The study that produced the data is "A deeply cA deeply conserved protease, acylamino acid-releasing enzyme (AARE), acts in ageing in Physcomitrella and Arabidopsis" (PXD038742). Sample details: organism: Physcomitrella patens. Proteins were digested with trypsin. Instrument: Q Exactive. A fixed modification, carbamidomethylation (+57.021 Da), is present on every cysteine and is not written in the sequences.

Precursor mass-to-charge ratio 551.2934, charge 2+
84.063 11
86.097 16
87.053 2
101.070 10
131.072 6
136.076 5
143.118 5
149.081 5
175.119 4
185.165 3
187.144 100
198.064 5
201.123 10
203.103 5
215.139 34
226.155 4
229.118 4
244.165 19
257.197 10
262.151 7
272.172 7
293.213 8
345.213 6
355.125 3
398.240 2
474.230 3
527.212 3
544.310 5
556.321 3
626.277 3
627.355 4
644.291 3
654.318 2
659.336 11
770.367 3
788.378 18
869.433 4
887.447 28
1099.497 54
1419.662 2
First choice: TLVEDQATPK
Posterior probability: 99%
Modified residues: none | Molecular formula: C47H80N12O18 | Calculated monoisotopic mass: 1100.5714 Da | Precursor mass error: +0.8 ppm | Matched intensity: 63% | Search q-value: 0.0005 | Neutral mass: 1100.572 Da | Stretches of unproven order: T1-L2, Q6-A7, P9-K10
Ions assigned:
84.063 11 unassigned
86.097 16 imm. L/I
87.053 2 unassigned
101.070 10 imm. Q
131.072 6 unassigned
136.076 5 unassigned
143.118 5 unassigned
149.081 5 unassigned
175.119 4 unassigned
185.165 3 unassigned
187.144 100 a2
198.064 5 unassigned
201.123 10 internal-VE-CO
203.103 5 unassigned
215.139 34 b2
226.155 4 y2-H2O
229.118 4 internal-VE
244.165 19 y2
257.197 10 unassigned
262.151 7 unassigned
272.172 7 unassigned
293.213 8 unassigned
345.213 6 y3
355.125 3 unassigned
398.240 2 y4-H2O
474.230 3 unassigned
527.212 3 unassigned
544.310 5 y5
556.321 3 unassigned
626.277 3 unassigned
627.355 4 unassigned
644.291 3 unassigned
654.318 2 unassigned
659.336 11 y6
770.367 3 y7-H2O
788.378 18 y7
869.433 4 y8-H2O
887.447 28 y8
1099.497 54 unassigned
1419.662 2 unassigned